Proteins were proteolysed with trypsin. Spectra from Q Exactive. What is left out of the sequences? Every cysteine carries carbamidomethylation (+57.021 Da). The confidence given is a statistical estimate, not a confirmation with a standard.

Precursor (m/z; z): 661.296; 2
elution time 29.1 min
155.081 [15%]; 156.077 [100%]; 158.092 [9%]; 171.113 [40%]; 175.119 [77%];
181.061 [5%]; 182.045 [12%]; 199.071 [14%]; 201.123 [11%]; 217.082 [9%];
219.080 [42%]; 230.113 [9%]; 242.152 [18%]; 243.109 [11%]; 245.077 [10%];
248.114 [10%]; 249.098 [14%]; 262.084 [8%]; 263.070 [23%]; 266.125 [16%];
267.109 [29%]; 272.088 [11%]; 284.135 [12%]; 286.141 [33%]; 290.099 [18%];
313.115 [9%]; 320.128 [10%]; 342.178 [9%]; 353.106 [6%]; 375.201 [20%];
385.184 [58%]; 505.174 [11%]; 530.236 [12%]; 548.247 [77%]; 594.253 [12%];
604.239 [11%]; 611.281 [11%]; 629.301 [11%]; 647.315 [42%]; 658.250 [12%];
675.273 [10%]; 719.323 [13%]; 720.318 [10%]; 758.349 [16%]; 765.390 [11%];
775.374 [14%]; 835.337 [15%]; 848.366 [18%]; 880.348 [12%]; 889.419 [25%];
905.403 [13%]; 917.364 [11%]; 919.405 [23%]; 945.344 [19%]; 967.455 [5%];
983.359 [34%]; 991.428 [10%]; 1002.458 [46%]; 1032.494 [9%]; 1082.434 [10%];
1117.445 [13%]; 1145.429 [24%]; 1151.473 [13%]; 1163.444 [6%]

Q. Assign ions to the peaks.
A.
ion	m/z
y1+	156.077
y2+	284.135
y3+	385.184
y4+	548.247
y5+	647.315
y6+	775.374
y7+	889.419
y9+	1151.473
b2+	171.113
b3+	286.141
b6+	675.273
y2-H2O+	266.125
y2-NH3+	267.109
y4-H2O+	530.236
y5-H2O+	629.301
y6-NH3+	758.349
b6-CH4SO+	611.281
b6-NH3+	658.250
b8-H2O+	919.405
int TQ	230.113
int NQ	243.109
int M(+15.99)N	262.084
int DM(+15.99)	263.070
int NQV	342.178
int DM(+15.99)NQ	505.174

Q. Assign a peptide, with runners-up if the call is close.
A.
1. VADM(+15.99)NQVYTQH (very high, 99%)

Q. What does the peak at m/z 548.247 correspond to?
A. m/z 548.247: y4+, the last 4 residues (YTQH), charge 1+.

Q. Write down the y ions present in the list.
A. y1, y2, y3, y4, y5, y6, y7 and y9.